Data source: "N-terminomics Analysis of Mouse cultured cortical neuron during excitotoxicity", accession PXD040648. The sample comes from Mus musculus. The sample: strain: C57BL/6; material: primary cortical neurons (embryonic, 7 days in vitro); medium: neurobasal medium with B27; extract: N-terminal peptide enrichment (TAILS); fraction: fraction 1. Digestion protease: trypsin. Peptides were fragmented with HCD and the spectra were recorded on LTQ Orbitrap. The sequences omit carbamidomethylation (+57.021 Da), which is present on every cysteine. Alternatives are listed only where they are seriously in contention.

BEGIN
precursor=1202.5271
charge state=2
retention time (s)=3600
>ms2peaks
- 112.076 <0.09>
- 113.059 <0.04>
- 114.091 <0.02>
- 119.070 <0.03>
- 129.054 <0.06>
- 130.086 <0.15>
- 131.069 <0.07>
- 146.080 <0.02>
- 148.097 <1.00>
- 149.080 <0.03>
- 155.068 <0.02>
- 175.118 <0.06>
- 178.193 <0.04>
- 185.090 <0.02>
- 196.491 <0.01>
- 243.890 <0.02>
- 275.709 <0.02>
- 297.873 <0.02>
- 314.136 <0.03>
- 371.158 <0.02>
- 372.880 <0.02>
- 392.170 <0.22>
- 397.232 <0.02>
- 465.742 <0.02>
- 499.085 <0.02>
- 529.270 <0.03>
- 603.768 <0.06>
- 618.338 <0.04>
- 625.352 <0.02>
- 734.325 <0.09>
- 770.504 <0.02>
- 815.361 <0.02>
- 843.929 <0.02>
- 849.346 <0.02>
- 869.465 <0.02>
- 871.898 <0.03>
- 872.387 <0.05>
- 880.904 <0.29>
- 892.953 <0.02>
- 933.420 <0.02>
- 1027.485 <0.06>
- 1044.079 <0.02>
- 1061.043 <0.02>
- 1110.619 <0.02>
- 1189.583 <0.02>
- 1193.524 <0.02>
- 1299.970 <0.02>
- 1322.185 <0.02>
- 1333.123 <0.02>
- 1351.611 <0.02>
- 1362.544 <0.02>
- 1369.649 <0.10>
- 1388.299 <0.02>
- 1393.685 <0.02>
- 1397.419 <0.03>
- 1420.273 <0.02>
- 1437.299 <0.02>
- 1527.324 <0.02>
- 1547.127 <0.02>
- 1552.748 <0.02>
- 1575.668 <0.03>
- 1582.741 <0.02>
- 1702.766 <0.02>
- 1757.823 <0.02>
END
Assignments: 175.12 y1 +R, 392.17 y3 +GC, 734.33 y7, 849.35 y8 +D, 603.77 y12^2, 880.90 y18^2, 185.09 b2 +[Acetyl]-AA, 314.14 b3 +E, 371.16 b4 +G, 1575.67 y16-NH3, 871.90 y18-H2O^2, 872.39 y18-NH3^2, 1193.52 prec-H2O^2
Putative peptide: [Acetyl]-AAEGASDPAGLSEGSGRDGAVDGCR
Match probability: 40%
Neutral mass: 2403.040 Da